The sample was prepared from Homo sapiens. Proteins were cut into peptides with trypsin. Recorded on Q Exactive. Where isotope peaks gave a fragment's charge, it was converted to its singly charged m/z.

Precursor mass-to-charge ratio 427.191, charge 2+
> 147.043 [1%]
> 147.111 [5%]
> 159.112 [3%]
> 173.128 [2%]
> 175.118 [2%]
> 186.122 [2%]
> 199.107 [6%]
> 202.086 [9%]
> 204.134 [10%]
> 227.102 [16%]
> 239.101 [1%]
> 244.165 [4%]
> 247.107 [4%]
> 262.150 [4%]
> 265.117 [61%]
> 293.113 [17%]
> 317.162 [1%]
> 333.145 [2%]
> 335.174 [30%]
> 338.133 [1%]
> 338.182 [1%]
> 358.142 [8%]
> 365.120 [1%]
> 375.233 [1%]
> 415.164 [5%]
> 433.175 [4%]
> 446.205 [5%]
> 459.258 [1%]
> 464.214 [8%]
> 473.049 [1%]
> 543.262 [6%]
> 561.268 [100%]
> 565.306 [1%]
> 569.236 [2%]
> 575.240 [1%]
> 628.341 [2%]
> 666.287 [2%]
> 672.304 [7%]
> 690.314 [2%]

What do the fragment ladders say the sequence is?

The precursor appears at m/z 427.191 with charge 2+; its neutral mass is 852.367 Da.

y series read C-terminus first; origin at water plus a proton (19.018):
y1 147.111: +128.093 = K
y2 204.134: +57.023 = G
y3 335.174: +131.040 = M
y4 464.214: +129.040 = E
y5 561.268: +97.054 = P
y6 690.314: +129.046 = E
From the final y ion to the full peptide (MH+): 163.06 = Y

The matched sequence, YEPEMGK, has a theoretical mass of 852.369 Da.

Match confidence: 0.99
Peak labels: 561.268 = y(5); 265.117 = a(2); 335.174 = y(3); 293.113 = b(2); 227.102 = int EP; 204.134 = y(2); 358.142 = int PEM; 464.214 = y(4); 672.304 = y(6)-H2O; 199.107 = int EP-CO; 543.262 = y(5)-H2O; 147.111 = y(1); 446.205 = y(4)-H2O; 415.164 = int PEMG; 186.122 = y(2)-H2O; 690.314 = y(6); 317.162 = y(3)-H2O